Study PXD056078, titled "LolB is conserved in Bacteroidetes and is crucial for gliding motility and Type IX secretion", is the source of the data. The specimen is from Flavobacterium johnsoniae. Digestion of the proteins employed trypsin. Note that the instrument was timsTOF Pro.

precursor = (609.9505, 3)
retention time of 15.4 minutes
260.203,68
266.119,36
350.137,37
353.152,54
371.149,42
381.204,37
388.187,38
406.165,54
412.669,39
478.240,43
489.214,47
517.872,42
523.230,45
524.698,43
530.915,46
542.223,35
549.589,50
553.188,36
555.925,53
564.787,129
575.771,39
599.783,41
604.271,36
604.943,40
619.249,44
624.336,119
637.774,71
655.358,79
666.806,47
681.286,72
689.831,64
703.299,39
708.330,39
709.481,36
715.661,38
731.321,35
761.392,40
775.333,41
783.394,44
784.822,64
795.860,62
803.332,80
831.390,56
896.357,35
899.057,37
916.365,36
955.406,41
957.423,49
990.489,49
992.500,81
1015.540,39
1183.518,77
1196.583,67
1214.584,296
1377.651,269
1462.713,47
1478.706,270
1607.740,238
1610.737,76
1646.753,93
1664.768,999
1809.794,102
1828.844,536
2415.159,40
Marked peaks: y5 = 624.336, y6 +H = 761.392, y6^2+ = 381.204, y8 +QT = 990.489, y10 +SH = 1214.584, y11 +Y = 1377.651, y12 +T = 1478.706, y13 +E = 1607.740, y14 +G = 1664.768, b3 +YGE = 350.137, b13^2+ = 784.822, y10-H2O = 1196.583, y13-NH3^2+ = 795.860, y14-H2O = 1646.753, precursor-NH3^3+ = 604.271
ID: YGETYSHQTHSYNIK
Certainty: very strong
Modifications: none
Molecular formula: C81H114N22O27
Theoretical neutral mass: 1826.8224 Da
Precursor mass error: +4.0 ppm
Explained intensity: 47%
Bonds covered: 9 of 14
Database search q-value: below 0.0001
Protein match: AraC-type DNA-binding protein (SAMN05444388_101177, A0A1M5FZW4)
Position in protein: 171-185
Stretches of unproven order: S6-H7, Q8-T9, S11-N13, I14-K15